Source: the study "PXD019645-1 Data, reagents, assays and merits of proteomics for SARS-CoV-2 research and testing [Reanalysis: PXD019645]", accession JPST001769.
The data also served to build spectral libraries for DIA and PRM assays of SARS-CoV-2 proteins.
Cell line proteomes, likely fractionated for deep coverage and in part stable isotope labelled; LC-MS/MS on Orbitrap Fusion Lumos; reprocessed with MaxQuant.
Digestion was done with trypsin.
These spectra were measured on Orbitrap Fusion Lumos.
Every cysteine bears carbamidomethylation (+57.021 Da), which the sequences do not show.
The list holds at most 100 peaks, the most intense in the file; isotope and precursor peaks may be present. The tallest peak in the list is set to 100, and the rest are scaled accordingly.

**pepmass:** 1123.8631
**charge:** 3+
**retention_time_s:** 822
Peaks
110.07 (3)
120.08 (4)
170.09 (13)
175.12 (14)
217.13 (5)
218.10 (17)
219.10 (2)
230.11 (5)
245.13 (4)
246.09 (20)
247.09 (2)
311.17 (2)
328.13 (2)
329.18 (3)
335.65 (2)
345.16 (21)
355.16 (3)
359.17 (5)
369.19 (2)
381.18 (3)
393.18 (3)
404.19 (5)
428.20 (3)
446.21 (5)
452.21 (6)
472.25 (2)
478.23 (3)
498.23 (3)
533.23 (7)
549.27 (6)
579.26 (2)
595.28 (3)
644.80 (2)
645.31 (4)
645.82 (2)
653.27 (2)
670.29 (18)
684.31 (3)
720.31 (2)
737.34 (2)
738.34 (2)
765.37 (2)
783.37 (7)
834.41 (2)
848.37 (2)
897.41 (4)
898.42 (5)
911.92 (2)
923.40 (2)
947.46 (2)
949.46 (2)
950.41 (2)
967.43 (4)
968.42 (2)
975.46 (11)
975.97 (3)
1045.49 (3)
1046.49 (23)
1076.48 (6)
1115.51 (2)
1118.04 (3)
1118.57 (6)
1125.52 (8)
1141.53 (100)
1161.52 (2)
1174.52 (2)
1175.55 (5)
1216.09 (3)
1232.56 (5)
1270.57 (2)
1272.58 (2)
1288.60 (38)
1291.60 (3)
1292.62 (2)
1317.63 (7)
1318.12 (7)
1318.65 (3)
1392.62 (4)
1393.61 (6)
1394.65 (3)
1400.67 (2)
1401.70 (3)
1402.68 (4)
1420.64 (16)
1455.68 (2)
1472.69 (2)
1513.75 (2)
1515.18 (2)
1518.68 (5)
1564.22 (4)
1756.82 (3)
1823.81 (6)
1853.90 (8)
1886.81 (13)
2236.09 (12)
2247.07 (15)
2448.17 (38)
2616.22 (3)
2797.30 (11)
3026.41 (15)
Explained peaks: 110.07 (Imm-H) | 120.08 (Imm-F) | 175.12 (y1) | 217.13 (internal FP-CO) | 218.10 (a2) | 219.10 (a2 isotope) | 230.11 (internal TQ) | 245.13 (internal FP) | 246.09 (b2) | 247.09 (b2 isotope) | 311.17 (internal VTQ-H2O) | 328.13 (b3-NH3) | 329.18 (internal VTQ) | 335.65 (y5++) | 345.16 (b3) | 355.16 (internal PGEA) | 359.17 (internal PFN) | 369.19 (internal PDR) | 381.18 (internal PPGE) | 393.18 (internal TQY) | 404.19 (y3) | 428.20 (b4-H2O) | 446.21 (b4) | 452.21 (internal PPGEA) | 472.25 (internal PFNI) | 478.23 (internal PPPGE) | 533.23 (y4) | 549.27 (internal PPPGEA) | 579.26 (internal TQYW) | 595.28 (internal PDREP) | 644.80 (y10++) | 653.27 (y5-NH3) | 670.29 (y5) | 720.31 (b6-NH3) | 737.34 (b6) | 765.37 (y6-H2O) | 783.37 (y6) | 897.41 (y7) | 923.40 (b7) | 1118.04 (y19++) | 1141.53 (y9) | 1175.55 (y20++) | 1288.60 (y10) | 1291.60 (b10) | 1401.70 (y11) | 1420.64 (b11) | 1455.68 (y12-NH3) | 2616.22 (y22-NH3)
Rank 1: NMVTQYWPDREPPPGEAIFPFNIHENDR (very high, 99%)
Modified residues: none
Theoretical neutral mass: 3368.5673 Da
Mass error: +0.1 ppm
Bond coverage: 18 of 27
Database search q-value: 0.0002
Observed mass: 3368.567 Da